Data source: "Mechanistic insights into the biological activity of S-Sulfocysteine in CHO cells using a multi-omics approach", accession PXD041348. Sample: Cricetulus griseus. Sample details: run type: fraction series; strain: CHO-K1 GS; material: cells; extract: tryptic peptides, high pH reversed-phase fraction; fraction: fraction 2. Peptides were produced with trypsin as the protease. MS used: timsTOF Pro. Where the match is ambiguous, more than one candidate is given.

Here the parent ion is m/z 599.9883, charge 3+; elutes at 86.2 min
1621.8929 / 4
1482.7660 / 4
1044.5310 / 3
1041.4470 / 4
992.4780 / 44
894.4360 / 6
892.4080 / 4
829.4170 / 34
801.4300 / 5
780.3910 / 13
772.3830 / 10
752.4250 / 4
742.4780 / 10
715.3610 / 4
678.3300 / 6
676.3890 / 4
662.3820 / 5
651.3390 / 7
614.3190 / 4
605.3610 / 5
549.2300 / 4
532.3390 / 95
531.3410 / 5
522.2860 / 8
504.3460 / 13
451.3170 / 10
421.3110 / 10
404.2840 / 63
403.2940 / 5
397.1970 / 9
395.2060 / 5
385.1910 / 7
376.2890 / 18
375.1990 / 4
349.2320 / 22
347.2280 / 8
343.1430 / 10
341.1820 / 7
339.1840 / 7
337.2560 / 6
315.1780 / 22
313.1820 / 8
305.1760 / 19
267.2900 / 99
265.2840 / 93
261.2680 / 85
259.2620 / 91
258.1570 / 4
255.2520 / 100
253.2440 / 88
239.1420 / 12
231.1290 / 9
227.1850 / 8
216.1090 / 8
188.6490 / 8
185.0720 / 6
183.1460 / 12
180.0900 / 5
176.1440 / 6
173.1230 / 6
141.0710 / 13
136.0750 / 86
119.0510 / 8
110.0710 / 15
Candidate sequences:
* (+304.21)-VQPIYGGTNEIM(+15.99)R 90%
PTMs: a TMTpro tag on the N-terminus and oxidation on M12; Error: +0.8 ppm; Backbone bonds with an ion: 4 of 12; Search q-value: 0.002; Protein: Long-chain specific acyl-CoA dehydrogenase, mitochondrial (Acadl, A0A061IJV6); Protein positions: 407-419; Species: Cricetulus griseus; Observed mass: 1796.943 Da
Peaks accounted for:
1621.8929 / 4 ?
1482.7660 / 4 ?
1044.5310 / 3 ?
1041.4470 / 4 ?
992.4780 / 44 y9-CH4SO
894.4360 / 6 ?
892.4080 / 4 ?
829.4170 / 34 y8-CH4SO
801.4300 / 5 ?
780.3910 / 13 ?
772.3830 / 10 ?
752.4250 / 4 ?
742.4780 / 10 b4
715.3610 / 4 ?
678.3300 / 6 y5
676.3890 / 4 ?
662.3820 / 5 ?
651.3390 / 7 ?
614.3190 / 4 ?
605.3610 / 5 ?
549.2300 / 4 ?
532.3390 / 95 b2
531.3410 / 5 ?
522.2860 / 8 ?
504.3460 / 13 a2
451.3170 / 10 ?
421.3110 / 10 ?
404.2840 / 63 b1
403.2940 / 5 ?
397.1970 / 9 ?
395.2060 / 5 ?
385.1910 / 7 ?
376.2890 / 18 a1
375.1990 / 4 ?
349.2320 / 22 ?
347.2280 / 8 ?
343.1430 / 10 ?
341.1820 / 7 ?
339.1840 / 7 ?
337.2560 / 6 ?
315.1780 / 22 ?
313.1820 / 8 ?
305.1760 / 19 ?
267.2900 / 99 ?
265.2840 / 93 ?
261.2680 / 85 ?
259.2620 / 91 ?
258.1570 / 4 y2-CH4SO
255.2520 / 100 ?
253.2440 / 88 ?
239.1420 / 12 ?
231.1290 / 9 ?
227.1850 / 8 ?
216.1090 / 8 ?
188.6490 / 8 ?
185.0720 / 6 ?
183.1460 / 12 ?
180.0900 / 5 ?
176.1440 / 6 ?
173.1230 / 6 ?
141.0710 / 13 ?
136.0750 / 86 imm Y
119.0510 / 8 ?
110.0710 / 15 ?